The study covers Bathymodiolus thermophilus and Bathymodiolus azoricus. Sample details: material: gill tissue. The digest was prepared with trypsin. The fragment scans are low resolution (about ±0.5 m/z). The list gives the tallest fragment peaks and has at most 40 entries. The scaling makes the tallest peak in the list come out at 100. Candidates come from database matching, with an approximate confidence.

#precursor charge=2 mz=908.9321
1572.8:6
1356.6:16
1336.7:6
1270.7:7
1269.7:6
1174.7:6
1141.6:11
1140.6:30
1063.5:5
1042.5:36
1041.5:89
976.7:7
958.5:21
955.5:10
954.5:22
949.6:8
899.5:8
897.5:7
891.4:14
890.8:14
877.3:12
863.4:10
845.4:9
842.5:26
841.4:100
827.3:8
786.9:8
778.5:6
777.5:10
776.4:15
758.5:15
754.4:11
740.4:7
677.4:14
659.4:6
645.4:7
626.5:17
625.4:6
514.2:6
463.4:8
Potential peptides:
- MISESEVSISQYGSATK (confidence 99%)
PTMs: none; Mass error: -3.5 ppm; Intensity explained: 83%; Neutral mass: 1815.850 Da; Order taken from the database: M1-I2, S3-E4, Q11-Y12, G13-K17
Ions assigned:
- y5, 463.4
- y7, 754.4
- y8, 841.4
- y9, 954.5
- y10, 1041.5
- y11, 1140.6
- y12, 1269.7
- y13, 1356.6
- y15, 1572.8
- y15²⁺, 786.9
- b6, 677.4
- b7, 776.4
- b8, 863.4
- b9, 976.7
- b10, 1063.5
- b6-H2O, 659.4
- b7-H2O, 758.5
- b8-H2O, 845.4
- b9-H2O, 958.5
- b11-NH3, 1174.7
- b12-H2O, 1336.7
- y6 or y12-H2O²⁺, 626.5
- b7 13C, 777.5
- y8 13C, 842.5
- y9 13C, 955.5
- y10 13C, 1042.5
- y11 13C, 1141.6